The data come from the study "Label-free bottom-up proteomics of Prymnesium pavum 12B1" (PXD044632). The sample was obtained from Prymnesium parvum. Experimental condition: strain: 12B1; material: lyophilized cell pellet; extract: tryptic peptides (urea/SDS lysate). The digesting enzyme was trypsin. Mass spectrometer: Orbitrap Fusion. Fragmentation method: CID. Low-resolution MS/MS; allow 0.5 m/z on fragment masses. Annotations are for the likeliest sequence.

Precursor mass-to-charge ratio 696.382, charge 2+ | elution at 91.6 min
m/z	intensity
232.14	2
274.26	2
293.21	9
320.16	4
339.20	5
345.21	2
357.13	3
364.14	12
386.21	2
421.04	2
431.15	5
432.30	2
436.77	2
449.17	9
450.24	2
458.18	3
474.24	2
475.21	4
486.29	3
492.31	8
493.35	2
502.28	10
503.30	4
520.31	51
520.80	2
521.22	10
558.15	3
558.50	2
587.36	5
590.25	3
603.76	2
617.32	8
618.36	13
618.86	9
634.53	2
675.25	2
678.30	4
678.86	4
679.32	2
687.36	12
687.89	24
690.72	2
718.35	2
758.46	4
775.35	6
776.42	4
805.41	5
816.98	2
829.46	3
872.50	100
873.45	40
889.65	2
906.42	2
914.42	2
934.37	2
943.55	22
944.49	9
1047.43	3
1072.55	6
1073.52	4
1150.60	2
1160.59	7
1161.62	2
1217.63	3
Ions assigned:
943.55 y9
618.36 y11 2+
687.36 parent-H2O 2+
449.17 b3
944.49 y9 13C
1160.59 b10
1072.55 y10
431.15 b3-H2O
805.41 a7
320.16 b2
1073.52 y10 13C
458.18 y4
1047.43 b9
1161.62 b10 13C
345.21 y3
232.14 y2
450.24 b3 13C
Potential peptides:
1. RYEIAEATLLGR (85%)
2. RYEAIEATLLGR (10%)
These differ by one swap of neighbours.
Formula: C61H102N18O19; Calculated monoisotopic mass: 1390.7569 Da; Share of listed intensity explained: 23%; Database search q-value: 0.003; From protein: Uncharacterized protein (AB1Y20_018957, A0AB34JPW7); Organism: Prymnesium parvum; Order not fixed by the main ion series: I4-T8, G11-R12